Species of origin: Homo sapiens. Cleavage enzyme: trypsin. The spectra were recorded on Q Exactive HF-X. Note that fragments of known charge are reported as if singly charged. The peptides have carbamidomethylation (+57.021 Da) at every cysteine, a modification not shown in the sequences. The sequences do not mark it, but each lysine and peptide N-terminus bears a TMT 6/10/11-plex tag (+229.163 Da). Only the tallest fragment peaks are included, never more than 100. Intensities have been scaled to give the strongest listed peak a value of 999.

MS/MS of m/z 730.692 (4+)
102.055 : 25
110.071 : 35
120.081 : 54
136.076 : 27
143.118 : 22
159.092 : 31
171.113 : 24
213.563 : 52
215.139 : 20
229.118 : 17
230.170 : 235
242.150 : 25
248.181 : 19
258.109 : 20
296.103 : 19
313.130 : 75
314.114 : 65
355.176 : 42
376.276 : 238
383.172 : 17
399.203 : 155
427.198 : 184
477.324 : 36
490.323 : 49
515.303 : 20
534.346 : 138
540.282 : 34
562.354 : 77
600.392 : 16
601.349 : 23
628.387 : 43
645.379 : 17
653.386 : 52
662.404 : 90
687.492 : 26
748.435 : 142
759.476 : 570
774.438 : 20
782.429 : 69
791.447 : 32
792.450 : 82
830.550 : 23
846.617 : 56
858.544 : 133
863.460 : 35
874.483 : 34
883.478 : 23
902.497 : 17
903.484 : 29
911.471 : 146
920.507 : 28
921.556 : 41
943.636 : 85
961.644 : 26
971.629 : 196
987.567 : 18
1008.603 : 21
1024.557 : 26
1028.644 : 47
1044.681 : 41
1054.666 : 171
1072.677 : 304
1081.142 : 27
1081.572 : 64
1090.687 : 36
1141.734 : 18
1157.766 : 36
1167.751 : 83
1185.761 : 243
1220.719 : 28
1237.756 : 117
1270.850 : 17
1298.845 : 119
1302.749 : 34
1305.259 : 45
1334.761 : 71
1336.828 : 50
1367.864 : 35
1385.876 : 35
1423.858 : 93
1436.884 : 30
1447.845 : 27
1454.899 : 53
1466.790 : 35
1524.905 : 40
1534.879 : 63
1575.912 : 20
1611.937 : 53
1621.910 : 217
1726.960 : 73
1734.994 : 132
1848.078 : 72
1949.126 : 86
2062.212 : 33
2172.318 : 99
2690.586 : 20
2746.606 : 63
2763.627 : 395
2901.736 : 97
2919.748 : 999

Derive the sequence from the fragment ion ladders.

With a charge of 4+, the precursor at m/z 730.692 amounts to 2918.739 Da as a neutral molecule.

y series, C-terminal end first, starting from the mass of water plus a proton (19.018):
y1 376.276: +357.258 = K(+229.16)
y2 562.354: +186.078 = W
y3 748.435: +186.081 = W
y4 863.460: +115.025 = D
y5 1220.719: +357.259 = K(+229.16)
y6 1334.761: +114.042 = N
y7 1447.845: +113.084 = L/I
y8 1534.879: +87.034 = S
y9 1621.910: +87.031 = S
y10 1734.994: +113.084 = L/I
y11 1848.078: +113.084 = L/I
y12 1949.126: +101.048 = T
y13 2062.212: +113.086 = L/I
Gap from the last y ion to MH+: 857.53 = a stretch of undetermined residues

From the N-terminus, the b series, with one proton (1.007) as its origin:
b? 759.476: +758.469 = a stretch of undetermined residues
b? 858.544: +99.068 = V
b? 971.629: +113.085 = L/I
b? 1072.677: +101.048 = T
b? 1185.761: +113.084 = L/I
b? 1298.845: +113.084 = L/I
b? 1385.876: +87.031 = S
b? 2172.318: +786.442 = a stretch of undetermined residues
Mass difference, last b ion to MH+ minus H2O: 729.42 = a stretch of undetermined residues

What the steps support is (758.469 Da)VLTLLSSLNKDWWK; they leave the rest open. I and L are not distinguished.

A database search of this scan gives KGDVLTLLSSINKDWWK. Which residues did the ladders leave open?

The gap of 758.469 is [TMT6plex]-K[TMT6plex]GD, calculated 758.469.
The peptide's calculated mass is 2918.740 Da.

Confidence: 0.99
Fragment ions:
376.276 → y1
562.354 → y2
748.435 → y3
863.460 → y4
1220.719 → y5
1334.761 → y6
1447.845 → y7
1534.879 → y8
1621.910 → y9
1734.994 → y10
1848.078 → y11
1949.126 → y12
2062.212 → y13
1081.142 → y14 2+
759.476 → b3
858.544 → b4
971.629 → b5
1072.677 → b6
1185.761 → b7
1298.845 → b8
1385.876 → b9
2172.318 → b14
1054.666 → b6-H2O
1167.751 → b7-H2O
1367.864 → b9-H2O
1454.899 → b10-H2O
830.550 → a4
943.636 → a5
1044.681 → a6
1157.766 → a7
1270.850 → a8
2919.748 → precursor
215.139 → internal-LT
159.092 → W immonium
230.170 → tag ion